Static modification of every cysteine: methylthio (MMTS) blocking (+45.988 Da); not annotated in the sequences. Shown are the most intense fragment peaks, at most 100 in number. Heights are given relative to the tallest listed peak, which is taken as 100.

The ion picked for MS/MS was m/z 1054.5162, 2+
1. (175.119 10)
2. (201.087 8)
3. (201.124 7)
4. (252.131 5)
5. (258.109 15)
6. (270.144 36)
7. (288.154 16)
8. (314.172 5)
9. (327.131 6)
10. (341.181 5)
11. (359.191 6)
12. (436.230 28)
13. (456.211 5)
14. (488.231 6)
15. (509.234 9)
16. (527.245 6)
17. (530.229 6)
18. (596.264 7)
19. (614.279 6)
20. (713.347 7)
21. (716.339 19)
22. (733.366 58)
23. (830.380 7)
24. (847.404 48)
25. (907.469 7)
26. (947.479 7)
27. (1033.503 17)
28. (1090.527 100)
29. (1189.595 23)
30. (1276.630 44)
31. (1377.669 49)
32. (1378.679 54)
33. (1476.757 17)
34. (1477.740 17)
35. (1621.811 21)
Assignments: 175.119 y1, 201.087 internal AE, 201.124 internal SL, 258.109 internal AEG, 270.144 b3-H2O, 288.154 b3, 314.172 internal LAE, 341.181 b4-H2O, 359.191 b4, 436.230 y3, 488.231 b5, 527.245 b6-H2O, 614.279 b7-H2O, 713.347 b8-H2O, 716.339 y6-NH3, 733.366 y6, 830.380 y7-NH3, 847.404 y7, 1033.503 y9, 1090.527 y10, 1189.595 y11, 1276.630 y12, 1377.669 y13, 1378.679 y13 iso1, 1476.757 y14
Call: SSLAEGSVTSVGSVNPAENFR [0.99]
PTMs: none; Chemical formula: C88H142N26O34; Calculated monoisotopic mass: 2107.0182 Da; Precursor error: -0.2 ppm; Backbone bonds with an ion: 13 of 20; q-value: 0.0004; Precursor neutral mass: 2107.018 Da; Residues the ladder does not order: S1-L3, G6-S7, S13-V14, P16-E18, N19-F20

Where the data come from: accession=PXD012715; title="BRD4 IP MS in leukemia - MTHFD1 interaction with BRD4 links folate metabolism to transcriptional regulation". Derived from Homo sapiens. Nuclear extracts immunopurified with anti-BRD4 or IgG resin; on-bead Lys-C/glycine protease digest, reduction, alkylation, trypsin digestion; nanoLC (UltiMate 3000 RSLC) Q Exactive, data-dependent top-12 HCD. Sample conditions: strain: MV4-11; material: nuclear extract of leukemia cells; treatment: anti-BRD4 pull-down; extract: BRD4 immunopurification, on-bead digest. The proteins underwent trypsin digestion. The fragmentation method was HCD, and the measurements were made on Q Exactive.